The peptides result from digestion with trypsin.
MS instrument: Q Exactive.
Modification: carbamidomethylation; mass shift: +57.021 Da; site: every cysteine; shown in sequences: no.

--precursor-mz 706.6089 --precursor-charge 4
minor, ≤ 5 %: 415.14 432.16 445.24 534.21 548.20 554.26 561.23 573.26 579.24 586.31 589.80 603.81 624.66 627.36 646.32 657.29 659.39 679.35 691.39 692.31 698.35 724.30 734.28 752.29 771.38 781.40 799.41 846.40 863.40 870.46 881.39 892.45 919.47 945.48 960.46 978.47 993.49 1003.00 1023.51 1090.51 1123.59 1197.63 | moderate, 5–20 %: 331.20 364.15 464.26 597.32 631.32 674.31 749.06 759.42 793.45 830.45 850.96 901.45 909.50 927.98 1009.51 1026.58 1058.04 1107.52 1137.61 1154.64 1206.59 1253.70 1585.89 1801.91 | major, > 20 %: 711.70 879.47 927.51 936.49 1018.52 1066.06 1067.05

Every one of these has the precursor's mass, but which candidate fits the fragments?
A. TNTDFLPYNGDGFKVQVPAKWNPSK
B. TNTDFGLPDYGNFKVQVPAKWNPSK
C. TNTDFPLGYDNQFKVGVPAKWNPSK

The answer is TNTDFLPYNGDGFKVQVPAKWNPSK, option A. In terms of matched b and y ions, the counts are 19 for A, 15 for B and 13 for C.

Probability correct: 0.99
Interpreted peaks:
- y3, 331.20
- y4, 445.24
- y5, 631.32
- y6, 759.42
- y7, 830.45
- y8, 927.51
- y8²⁺, 464.26
- y9, 1026.58
- y10, 1154.64
- y11, 1253.70
- y11²⁺, 627.36
- y14, 1585.89
- y14²⁺, 793.45
- y15²⁺, 850.96
- y16²⁺, 879.47
- y17²⁺, 936.49
- y17³⁺, 624.66
- y20³⁺, 749.06
- b5, 579.24
- y8-H2O, 909.50
- y10-NH3, 1137.61
- y16-H2O²⁺, 870.46
- y17-NH3²⁺, 927.98
- y18-NH3²⁺, 1009.51
- y19-NH3²⁺, 1058.04
- b4-NH3, 415.14
- b5-H2O, 561.23
- b6-H2O, 674.31
- b7-H2O, 771.38
- TDF internal, 364.15